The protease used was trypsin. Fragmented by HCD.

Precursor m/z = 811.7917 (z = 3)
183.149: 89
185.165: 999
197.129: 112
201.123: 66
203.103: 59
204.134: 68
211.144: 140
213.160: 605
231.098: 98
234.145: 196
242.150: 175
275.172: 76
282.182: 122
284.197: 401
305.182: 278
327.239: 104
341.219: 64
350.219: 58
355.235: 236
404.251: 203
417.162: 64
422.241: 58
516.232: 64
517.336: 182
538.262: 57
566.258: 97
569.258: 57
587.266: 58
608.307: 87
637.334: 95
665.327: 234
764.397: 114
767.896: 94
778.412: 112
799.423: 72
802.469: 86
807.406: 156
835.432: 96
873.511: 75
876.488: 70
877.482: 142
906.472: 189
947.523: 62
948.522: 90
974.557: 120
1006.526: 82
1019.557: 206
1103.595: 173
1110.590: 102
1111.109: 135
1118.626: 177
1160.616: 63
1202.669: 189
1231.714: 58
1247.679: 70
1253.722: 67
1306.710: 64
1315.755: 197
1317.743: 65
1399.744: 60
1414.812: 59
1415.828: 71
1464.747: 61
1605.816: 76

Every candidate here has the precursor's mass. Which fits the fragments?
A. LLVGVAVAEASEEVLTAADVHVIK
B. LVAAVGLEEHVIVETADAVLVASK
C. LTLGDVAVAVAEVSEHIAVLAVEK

LVAAVGLEEHVIVETADAVLVASK, labeled B.

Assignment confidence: very strong, 99%
Assignments: 185.165: a2; 203.103: internal ET-CO; 213.160: b2; 231.098: internal ET; 234.145: y2; 242.150: internal VAA; 284.197: b3; 305.182: y3; 327.239: a4; 341.219: internal VAAV; 350.219: internal HVI; 355.235: b4; 404.251: y4; 417.162: internal ETAD; 517.336: y5; 802.469: y8; 873.511: y9; 974.557: y10; 1019.557: b10; 1103.595: y11; 1111.109: y22^2+; 1118.626: b11; 1202.669: y12; 1231.714: b12; 1315.755: y13; 1414.812: y14